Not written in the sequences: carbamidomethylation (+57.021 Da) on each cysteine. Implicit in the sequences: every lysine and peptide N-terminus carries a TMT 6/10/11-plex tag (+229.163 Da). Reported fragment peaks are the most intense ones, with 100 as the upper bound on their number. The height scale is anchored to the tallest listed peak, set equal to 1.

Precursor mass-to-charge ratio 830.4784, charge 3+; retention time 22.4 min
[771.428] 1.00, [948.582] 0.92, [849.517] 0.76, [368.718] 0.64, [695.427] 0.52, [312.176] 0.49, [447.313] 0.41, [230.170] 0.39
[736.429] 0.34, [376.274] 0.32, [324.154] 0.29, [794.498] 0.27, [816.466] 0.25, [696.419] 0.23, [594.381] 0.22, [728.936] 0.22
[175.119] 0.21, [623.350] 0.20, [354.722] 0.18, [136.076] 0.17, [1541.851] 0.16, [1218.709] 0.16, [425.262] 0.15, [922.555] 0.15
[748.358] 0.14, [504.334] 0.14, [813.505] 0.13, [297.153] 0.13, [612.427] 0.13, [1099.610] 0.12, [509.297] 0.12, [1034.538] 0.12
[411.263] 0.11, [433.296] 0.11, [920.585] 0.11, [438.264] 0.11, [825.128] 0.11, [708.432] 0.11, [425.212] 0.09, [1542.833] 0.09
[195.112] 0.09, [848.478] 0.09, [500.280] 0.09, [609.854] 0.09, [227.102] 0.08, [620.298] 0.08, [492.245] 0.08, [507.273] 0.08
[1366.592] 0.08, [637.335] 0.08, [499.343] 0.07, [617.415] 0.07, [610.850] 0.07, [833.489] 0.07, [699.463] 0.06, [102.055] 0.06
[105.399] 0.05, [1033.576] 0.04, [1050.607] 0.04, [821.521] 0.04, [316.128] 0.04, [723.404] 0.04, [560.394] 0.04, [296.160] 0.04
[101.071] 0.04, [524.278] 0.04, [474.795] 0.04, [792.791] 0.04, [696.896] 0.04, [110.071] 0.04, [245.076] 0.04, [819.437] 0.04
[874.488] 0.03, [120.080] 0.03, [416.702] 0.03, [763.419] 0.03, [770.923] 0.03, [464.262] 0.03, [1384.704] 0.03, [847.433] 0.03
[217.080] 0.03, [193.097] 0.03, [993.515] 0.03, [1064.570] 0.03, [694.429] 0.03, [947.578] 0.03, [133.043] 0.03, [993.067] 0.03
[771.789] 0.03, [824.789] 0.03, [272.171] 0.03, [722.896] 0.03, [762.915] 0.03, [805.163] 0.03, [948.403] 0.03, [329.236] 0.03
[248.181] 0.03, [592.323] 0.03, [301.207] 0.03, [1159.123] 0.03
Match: AHANLLVPPEPAQQVTFAK - very high, 99%
Modifications: only the fixed ones
Precursor mass error: -3.0 ppm
Intensity explained: 68%
Bond coverage: 16 of 18
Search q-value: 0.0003
Measured neutral mass: 2488.413 Da
Peak assignments: 101.071 Q immonium; 102.055 E immonium; 110.071 H immonium; 120.080 F immonium; 195.112 internal-PP; 227.102 internal-PE; 230.170 whole tag; 297.153 internal-PAQ; 301.207 b1; 312.176 b4 2+; 324.154 internal-PPE; 368.718 b5 2+; 376.274 y1; 425.212 internal-PAQQ; 425.262 b6 2+; 438.264 b2; 447.313 y2; 474.795 b7 2+; 492.245 internal-PPEPA; 509.297 b3; 594.381 y3; 609.854 y9 2+; 623.350 b4; 695.427 y4; 708.432 a5; 722.896 y11 2+; 723.404 y11 2+ 13C; 736.429 b5; 762.915 y12-NH3 2+; 763.419 y12-NH3 2+ 13C; 771.428 y12 2+; 794.498 y5; 821.521 a6; 848.478 b14 2+; 849.517 b6; 920.585 a7; 922.555 y6; 948.582 b7; 1033.576 y7-NH3; 1050.607 y7; 1218.709 y9; 1541.851 y12

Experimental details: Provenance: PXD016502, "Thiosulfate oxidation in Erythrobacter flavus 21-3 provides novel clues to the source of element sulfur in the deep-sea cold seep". The analysed material came from Qipengyuania flava. Sample details: strain: 21-3; genome: CP032228; material: cells; genotype: wild type; medium: 2216E marine broth in artificial seawater. Proteolysis was carried out with trypsin. MS/MS on Q Exactive Plus, fragmentation by HCD.